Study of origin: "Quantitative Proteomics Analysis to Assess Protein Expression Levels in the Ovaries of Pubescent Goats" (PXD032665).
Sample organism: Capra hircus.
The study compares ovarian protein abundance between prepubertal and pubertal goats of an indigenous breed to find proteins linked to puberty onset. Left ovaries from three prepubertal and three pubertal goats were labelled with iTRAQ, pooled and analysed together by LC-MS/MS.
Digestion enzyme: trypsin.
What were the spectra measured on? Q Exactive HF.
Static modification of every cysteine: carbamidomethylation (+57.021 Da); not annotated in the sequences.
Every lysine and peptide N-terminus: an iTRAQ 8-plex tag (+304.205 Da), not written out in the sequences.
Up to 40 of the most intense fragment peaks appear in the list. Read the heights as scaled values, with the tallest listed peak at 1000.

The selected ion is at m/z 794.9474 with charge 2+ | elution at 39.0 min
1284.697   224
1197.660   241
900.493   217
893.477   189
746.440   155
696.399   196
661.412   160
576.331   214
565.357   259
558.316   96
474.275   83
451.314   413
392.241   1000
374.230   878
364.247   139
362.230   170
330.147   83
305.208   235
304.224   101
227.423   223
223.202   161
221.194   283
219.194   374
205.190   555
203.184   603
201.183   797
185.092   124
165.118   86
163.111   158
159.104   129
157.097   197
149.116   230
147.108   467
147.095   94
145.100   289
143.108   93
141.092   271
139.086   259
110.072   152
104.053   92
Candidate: SPSIGFMNK
P(correct): 0.99
Alternative assignments: none close
Calculated mass: 1587.8904 Da
Mass error: -6.4 ppm
Bond coverage: 7 of 8
Neutral mass: 1587.880 Da
Order taken from the database: P2-S3
Fragment matches: 104.053 = immonium M, 364.247 = a(1), 392.241 = b(1), 451.314 = y(1), 558.316 = b(3)-H2O, 565.357 = y(2), 576.331 = b(3), 696.399 = y(3), 746.440 = b(5), 900.493 = y(5), 1197.660 = y(8)